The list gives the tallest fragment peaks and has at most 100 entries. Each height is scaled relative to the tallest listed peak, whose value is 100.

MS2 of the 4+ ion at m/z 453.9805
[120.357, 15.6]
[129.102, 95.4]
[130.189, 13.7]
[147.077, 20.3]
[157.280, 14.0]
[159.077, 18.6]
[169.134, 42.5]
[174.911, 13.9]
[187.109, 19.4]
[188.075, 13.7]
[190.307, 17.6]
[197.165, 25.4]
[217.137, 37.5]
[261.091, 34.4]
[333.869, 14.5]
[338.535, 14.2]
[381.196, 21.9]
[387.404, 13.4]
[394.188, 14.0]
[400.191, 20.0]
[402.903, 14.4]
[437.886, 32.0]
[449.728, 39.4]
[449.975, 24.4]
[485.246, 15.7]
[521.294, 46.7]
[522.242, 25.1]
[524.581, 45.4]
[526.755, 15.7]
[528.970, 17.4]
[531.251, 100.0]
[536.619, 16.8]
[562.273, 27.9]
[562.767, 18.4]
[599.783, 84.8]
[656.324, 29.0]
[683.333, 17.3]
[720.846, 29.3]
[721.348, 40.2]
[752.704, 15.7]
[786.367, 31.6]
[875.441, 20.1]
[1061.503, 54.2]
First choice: KLMELHGEGGSGKRGEAG
Probability correct: 0.99
Other possibilities: none
Mods: none; Formula: C74H125N25O26S; Matched intensity: 56%; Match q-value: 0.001; Protein match: Small ribosomal subunit protein eS1 (LOC113498677, A0A7E5W2S7); Position in protein: 230-247; Organism: Trichoplusia ni; Termini: one end was not made by the enzyme; Order not shown by the fragments: G7-E8, S11-E16, A17-G18
Peak labels: 147.077 (y2) | 261.091 (ME internal) | 381.196 (y8^2) | 400.191 (y13^3) | 437.886 (y14^3) | 449.728 (parent-17^4) | 449.975 (parent-17^4+i) | 485.246 (b4-17) | 522.242 (y12-18^2) | 524.581 (y16^3) | 531.251 (y12^2) | 562.273 (y17^3) | 599.783 (y13^2) | 656.324 (y14^2) | 720.846 (y15^2) | 721.348 (y15^2+i) | 786.367 (y16^2) | 875.441 (y10) | 1061.503 (y12)

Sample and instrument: The sample comes from Trichoplusia ni. The sample: strain: High Five cells; material: purified recombinant human UBR4/KCMF1/CALM1 complex with copurified insect proteins; extract: HisTrap affinity and size-exclusion purification. The peptides come from proteins digested with Asp-N. Fragment spectra were generated by HCD and measured on Orbitrap Exploris 480.